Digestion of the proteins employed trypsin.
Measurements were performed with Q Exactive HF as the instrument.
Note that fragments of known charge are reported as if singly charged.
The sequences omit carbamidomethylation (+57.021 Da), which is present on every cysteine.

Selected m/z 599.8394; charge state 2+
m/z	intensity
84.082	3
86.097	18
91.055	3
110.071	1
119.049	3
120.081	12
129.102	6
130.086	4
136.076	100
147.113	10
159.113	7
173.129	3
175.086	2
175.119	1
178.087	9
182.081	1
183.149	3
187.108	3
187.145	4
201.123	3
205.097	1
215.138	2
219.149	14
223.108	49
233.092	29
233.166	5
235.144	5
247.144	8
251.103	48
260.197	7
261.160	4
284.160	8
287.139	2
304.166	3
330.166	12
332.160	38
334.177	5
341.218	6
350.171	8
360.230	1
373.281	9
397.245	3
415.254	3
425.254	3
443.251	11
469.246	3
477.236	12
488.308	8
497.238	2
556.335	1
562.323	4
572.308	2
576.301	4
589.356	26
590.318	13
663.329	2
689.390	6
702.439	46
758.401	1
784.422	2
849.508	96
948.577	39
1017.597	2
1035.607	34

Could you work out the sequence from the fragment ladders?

The uncharged mass of the precursor at m/z 599.8394 (2+) is 1197.664 Da.

y series, C-terminal end first, starting from the mass of water plus a proton (19.018):
y1 147.113: +128.095 = K
y2 260.197: +113.084 = L/I
y3 373.281: +113.084 = L/I
y4 488.308: +115.027 = D
y5 589.356: +101.048 = T
y6 702.439: +113.083 = L/I
y7 849.508: +147.069 = F
y8 948.577: +99.069 = V
y9 1035.607: +87.030 = S
Step from the final y ion to the whole peptide (MH+): 163.06 = Y

The b ladder begins at 1.007 (a proton) and is read from the N-terminus:
b2 251.103: +250.096 = possibly S + Y (order not shown)
b3 350.171: +99.068 = V
b4 497.238: +147.067 = F

This spectrum was matched to YSVFITDLIK, which has a computed mass of 1197.665 Da. The steps do not tell L from I, so the letters chosen there are not shown by the ladders.

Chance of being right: 99%
What each peak is: {"136.08": "imm Y", "849.51": "y7", "223.11": "a2", "251.10": "b2", "702.44": "y6", "948.58": "y8", "332.16": "b3-H2O", "1035.61": "y9", "233.09": "b2-H2O", "589.36": "y5", "86.10": "imm L/I", "219.15": "internal-VF-CO", "120.08": "imm F", "477.24": "internal-FITD", "330.17": "internal-ITD", "443.25": "internal-ITDL", "147.11": "y1", "373.28": "y3", "488.31": "y4", "247.14": "internal-VF", "350.17": "b3", "159.11": "internal-SV-CO", "260.20": "y2", "129.10": "y1-H2O", "334.18": "internal-SVF", "233.17": "internal-FI-CO", "261.16": "internal-FI", "130.09": "y1-NH3", "187.15": "internal-IT-CO", "187.11": "internal-SV", "469.25": "a4", "425.25": "y7++", "84.08": "imm K-NH3", "1017.60": "y9-H2O", "497.24": "b4", "215.14": "internal-IT", "360.23": "internal-VFI"}